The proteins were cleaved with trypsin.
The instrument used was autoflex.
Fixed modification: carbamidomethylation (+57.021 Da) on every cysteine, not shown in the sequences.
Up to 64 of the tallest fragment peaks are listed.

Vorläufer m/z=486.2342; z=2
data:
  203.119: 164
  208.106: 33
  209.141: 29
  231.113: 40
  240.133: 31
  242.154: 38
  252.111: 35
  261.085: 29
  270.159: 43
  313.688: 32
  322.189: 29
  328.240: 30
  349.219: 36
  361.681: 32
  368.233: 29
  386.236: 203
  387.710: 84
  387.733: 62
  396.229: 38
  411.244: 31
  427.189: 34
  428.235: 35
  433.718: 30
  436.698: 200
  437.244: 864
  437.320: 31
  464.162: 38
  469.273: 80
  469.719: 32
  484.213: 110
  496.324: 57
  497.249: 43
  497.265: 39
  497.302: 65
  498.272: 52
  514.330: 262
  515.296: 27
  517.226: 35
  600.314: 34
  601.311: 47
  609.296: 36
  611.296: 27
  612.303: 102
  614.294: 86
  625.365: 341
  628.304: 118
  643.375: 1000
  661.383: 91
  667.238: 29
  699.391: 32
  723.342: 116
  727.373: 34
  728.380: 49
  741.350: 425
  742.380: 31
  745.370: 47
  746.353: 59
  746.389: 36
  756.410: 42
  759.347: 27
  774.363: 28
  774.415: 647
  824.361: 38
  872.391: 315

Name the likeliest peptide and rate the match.
VMEKGS[Phospho]LK
Assignment confidence: 99%

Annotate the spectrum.
203.119: a2, 231.113: b2, 322.189: y6-H3PO4++, 386.236: y4-H3PO4, 387.710: y7-H3PO4++, 427.189: y3, 436.698: y7++, 437.244: parent-H3PO4++, 484.213: y4, 514.330: y5-H3PO4, 612.303: y5, 614.294: b6-H3PO4, 643.375: y6-H3PO4, 723.342: y6-H2O, 727.373: b7-H3PO4, 741.350: y6, 774.415: y7-H3PO4, 872.391: y7

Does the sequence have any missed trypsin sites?
The enzyme failed to cut after K4, giving a count of 1.